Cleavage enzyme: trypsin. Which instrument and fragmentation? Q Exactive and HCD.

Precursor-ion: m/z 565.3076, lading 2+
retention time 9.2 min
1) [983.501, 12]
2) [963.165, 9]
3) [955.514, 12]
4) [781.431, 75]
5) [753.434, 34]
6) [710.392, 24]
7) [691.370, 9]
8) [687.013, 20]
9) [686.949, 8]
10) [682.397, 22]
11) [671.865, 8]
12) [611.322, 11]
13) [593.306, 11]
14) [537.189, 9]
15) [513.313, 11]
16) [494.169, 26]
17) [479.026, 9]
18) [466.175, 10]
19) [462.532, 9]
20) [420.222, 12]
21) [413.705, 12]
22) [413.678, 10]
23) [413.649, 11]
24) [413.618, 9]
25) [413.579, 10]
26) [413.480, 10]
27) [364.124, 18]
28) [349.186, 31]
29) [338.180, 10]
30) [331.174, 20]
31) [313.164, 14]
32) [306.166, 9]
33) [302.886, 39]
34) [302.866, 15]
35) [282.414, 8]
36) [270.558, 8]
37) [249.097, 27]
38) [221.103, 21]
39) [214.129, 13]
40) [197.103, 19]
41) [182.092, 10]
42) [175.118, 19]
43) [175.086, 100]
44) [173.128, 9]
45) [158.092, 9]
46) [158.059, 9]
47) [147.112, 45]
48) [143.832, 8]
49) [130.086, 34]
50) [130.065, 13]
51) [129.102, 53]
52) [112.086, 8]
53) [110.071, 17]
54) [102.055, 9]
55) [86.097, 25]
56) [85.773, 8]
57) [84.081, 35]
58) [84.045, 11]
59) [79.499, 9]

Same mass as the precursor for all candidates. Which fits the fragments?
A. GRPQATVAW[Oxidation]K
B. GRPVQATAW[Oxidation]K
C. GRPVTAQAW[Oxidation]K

Answer A: GRPQATVAW[Oxidation]K.

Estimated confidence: probable
Identified fragments: 147.112: y1 +K, 349.186: y2 +W[Oxidation], 420.222: y3 +A, 691.370: y6 +ATV, 214.129: b2 +GR, 611.322: b6, 306.166: b6^2+, 710.392: b7 +V, 781.431: b8 +A, 983.501: b9 +W[Oxidation], 129.102: y1-H2O, 130.086: y1-NH3, 331.174: y2-H2O, 197.103: b2-NH3, 682.397: a7, 753.434: a8, 84.045: Imm-Q-NH3, 84.081: Imm-K-NH3, 112.086: Imm-R-NH3